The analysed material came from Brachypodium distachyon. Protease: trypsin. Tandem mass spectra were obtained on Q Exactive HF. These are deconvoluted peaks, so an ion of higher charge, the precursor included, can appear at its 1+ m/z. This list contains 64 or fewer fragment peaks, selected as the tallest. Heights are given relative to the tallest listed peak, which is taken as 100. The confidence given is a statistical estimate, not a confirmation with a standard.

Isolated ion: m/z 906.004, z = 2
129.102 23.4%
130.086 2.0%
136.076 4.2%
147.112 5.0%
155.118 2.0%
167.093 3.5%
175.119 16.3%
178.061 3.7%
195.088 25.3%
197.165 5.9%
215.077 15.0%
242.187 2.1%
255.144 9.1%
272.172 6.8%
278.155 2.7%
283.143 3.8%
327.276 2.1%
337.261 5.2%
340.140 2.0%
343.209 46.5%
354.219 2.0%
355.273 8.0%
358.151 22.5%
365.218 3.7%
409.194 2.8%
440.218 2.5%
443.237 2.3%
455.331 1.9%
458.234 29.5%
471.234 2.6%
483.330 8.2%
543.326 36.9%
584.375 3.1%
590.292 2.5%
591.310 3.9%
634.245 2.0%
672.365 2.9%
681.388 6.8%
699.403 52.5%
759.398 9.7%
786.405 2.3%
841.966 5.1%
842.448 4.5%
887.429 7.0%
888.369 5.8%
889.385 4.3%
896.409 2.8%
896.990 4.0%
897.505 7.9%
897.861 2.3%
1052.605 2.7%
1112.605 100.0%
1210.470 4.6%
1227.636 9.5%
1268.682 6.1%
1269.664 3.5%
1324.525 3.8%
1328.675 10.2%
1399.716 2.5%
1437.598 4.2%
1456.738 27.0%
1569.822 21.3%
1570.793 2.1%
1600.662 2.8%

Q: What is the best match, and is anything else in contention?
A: KLIGATDPQKSEPGTIR [0.99]

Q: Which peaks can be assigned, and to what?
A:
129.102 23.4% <n/a>
130.086 2.0% <n/a>
136.076 4.2% <n/a>
147.112 5.0% <n/a>
155.118 2.0% <n/a>
167.093 3.5% <n/a>
175.119 16.3% <y(1)>
178.061 3.7% <n/a>
195.088 25.3% <n/a>
197.165 5.9% <n/a>
215.077 15.0% <n/a>
242.187 2.1% <b(2)>
255.144 9.1% <n/a>
272.172 6.8% <n/a>
278.155 2.7% <n/a>
283.143 3.8% <n/a>
327.276 2.1% <a(3)>
337.261 5.2% <b(3)-H2O>
340.140 2.0% <n/a>
343.209 46.5% <n/a>
354.219 2.0% <n/a>
355.273 8.0% <b(3)>
358.151 22.5% <n/a>
365.218 3.7% <n/a>
409.194 2.8% <n/a>
440.218 2.5% <n/a>
443.237 2.3% <n/a>
455.331 1.9% <a(5)>
458.234 29.5% <n/a>
471.234 2.6% <n/a>
483.330 8.2% <b(5)>
543.326 36.9% <y(5)>
584.375 3.1% <b(6)>
590.292 2.5% <n/a>
591.310 3.9% <n/a>
634.245 2.0% <n/a>
672.365 2.9% <y(6)>
681.388 6.8% <b(7)-H2O>
699.403 52.5% <b(7)>
759.398 9.7% <y(7)>
786.405 2.3% <n/a>
841.966 5.1% <y(16)^2+>
842.448 4.5% <n/a>
887.429 7.0% <n/a>
888.369 5.8% <n/a>
889.385 4.3% <n/a>
896.409 2.8% <n/a>
896.990 4.0% <prec-H2O^2+>
897.505 7.9% <n/a>
897.861 2.3% <n/a>
1052.605 2.7% <b(10)>
1112.605 100.0% <y(10)>
1210.470 4.6% <n/a>
1227.636 9.5% <y(11)>
1268.682 6.1% <b(12)>
1269.664 3.5% <n/a>
1324.525 3.8% <n/a>
1328.675 10.2% <y(12)>
1399.716 2.5% <y(13)>
1437.598 4.2% <n/a>
1456.738 27.0% <y(14)>
1569.822 21.3% <y(15)>
1570.793 2.1% <n/a>
1600.662 2.8% <n/a>